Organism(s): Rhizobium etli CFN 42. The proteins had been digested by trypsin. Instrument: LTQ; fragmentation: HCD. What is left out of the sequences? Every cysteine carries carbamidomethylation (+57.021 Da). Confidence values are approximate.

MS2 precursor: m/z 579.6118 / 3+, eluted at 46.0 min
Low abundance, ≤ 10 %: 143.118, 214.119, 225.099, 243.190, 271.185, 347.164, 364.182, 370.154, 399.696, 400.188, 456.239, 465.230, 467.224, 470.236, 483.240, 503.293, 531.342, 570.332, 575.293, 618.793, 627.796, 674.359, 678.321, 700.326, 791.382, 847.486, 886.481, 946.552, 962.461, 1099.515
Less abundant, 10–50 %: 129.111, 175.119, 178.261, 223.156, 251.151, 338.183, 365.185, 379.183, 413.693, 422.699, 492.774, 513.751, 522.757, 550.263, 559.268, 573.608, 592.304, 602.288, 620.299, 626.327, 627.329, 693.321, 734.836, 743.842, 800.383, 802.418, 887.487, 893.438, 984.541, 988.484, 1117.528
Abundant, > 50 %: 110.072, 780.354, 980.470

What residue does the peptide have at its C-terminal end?
It is arginine (R).

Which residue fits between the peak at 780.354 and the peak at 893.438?
The residue matching the gap of 113.084 is leucine or isoleucine (L/I), residue mass 113.084.

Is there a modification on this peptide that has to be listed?
Negative.

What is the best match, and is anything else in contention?
  HLMTHHSLSPEEYR | 99%

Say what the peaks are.
175.119 -> y(1), 338.183 -> y(2), 467.224 -> y(3), 693.321 -> y(5), 347.164 -> y(5)(2+), 780.354 -> y(6), 893.438 -> y(7), 980.470 -> y(8), 1117.528 -> y(9), 559.268 -> y(9)(2+), 627.796 -> y(10)(2+), 678.321 -> y(11)(2+), 743.842 -> y(12)(2+), 800.383 -> y(13)(2+), 251.151 -> b(2), 483.240 -> b(4), 620.299 -> b(5), 379.183 -> b(6)(2+), 422.699 -> b(7)(2+), 522.757 -> b(9)(2+), 700.326 -> b(12)(2+), 962.461 -> y(8)-H2O, 1099.515 -> y(9)-H2O, 550.263 -> y(9)-H2O(2+), 618.793 -> y(10)-H2O(2+), 734.836 -> y(12)-H2O(2+), 791.382 -> y(13)-H2O(2+), 364.182 -> b(3)-H2O, 465.230 -> b(4)-H2O, 602.288 -> b(5)-H2O, 413.693 -> b(7)-H2O(2+), 470.236 -> b(8)-H2O(2+), 513.751 -> b(9)-H2O(2+), 223.156 -> a(2), 592.304 -> a(5), 573.608 -> parent-H2O(3+), 225.099 -> int(HS), 370.154 -> int(MTH), 110.072 -> imm H

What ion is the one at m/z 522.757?
m/z 522.757 is identified as b(9)(2+), representing the first 9 residues (HLMTHHSLS), charge 2+.

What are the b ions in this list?
b2, b4, b5, b6, b7, b9 and b12.

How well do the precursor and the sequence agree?
The calculated m/z comes out at 579.6106, for an error of +2.0 ppm.